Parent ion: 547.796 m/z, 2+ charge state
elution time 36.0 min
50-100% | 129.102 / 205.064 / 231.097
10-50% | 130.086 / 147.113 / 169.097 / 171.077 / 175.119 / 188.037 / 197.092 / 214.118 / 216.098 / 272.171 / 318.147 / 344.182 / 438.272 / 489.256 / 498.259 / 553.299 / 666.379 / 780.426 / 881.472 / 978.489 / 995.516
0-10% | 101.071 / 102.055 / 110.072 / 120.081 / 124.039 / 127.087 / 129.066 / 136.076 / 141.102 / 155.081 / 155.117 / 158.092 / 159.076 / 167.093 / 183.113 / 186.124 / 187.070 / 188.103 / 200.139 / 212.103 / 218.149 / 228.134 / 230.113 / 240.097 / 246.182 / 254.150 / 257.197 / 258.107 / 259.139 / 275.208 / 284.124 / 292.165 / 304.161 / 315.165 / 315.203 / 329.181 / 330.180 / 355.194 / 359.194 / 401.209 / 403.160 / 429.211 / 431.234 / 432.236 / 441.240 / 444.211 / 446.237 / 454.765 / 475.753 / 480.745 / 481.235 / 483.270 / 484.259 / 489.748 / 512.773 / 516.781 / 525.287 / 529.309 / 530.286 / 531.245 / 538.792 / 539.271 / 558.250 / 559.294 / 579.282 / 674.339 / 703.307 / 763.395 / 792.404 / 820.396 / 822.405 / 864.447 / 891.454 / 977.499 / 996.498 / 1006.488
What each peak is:
147.113,y1
275.208,y2
438.272,y3
553.299,y4
666.379,y5
780.426,y6
881.472,y7
441.240,y7^2
995.516,y8
498.259,y8^2
214.118,b2
315.165,b3
429.211,b4
129.102,y1-H2O
130.086,y1-NH3
257.197,y2-H2O
763.395,y6-NH3
864.447,y7-NH3
432.236,y7-H2O^2
977.499,y8-H2O
978.489,y8-NH3
489.256,y8-H2O^2
489.748,y8-NH3^2
197.092,b2-NH3
186.124,a2
538.792,precursor-H2O^2
329.181,internal TNL
444.211,internal TNLD
136.076,immonium Y
Matches:
1. VNTNLDYKK - 99%
PTMs: none; Monoisotopic mass: 1093.5768 Da; Intensity explained: 41%; Cleavages seen: 8 of 8; Source protein: Nebulin (Neb, A0A571BF58); Taxon: Mus musculus; Neutral mass: 1093.577 Da

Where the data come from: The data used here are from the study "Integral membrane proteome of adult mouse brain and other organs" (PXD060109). Sample origin: Mus musculus. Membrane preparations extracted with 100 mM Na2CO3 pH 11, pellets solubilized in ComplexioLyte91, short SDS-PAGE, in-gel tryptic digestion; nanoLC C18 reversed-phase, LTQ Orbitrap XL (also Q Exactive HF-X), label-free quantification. Sample conditions: genotype: wild type; material: skeletal muscle; extract: integral membrane fraction (carbonate-extracted); time: adult. Protein digestion was performed with trypsin.